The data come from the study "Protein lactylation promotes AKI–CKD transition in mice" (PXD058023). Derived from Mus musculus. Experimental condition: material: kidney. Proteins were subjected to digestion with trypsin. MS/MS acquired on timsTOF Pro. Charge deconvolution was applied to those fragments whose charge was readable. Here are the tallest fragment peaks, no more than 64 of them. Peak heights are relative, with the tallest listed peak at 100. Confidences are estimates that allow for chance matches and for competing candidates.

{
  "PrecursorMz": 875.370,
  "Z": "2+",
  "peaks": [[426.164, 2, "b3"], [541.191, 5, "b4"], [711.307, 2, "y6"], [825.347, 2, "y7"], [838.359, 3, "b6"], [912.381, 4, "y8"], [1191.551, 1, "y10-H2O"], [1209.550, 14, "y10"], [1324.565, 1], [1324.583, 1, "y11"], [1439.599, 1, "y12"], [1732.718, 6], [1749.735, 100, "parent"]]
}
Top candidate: FYDDPK[+72.0211]SNDGNSYR
Estimated probability: 0.40
Runners-up: none of these [0.60]
Measured neutral mass: 1748.725 Da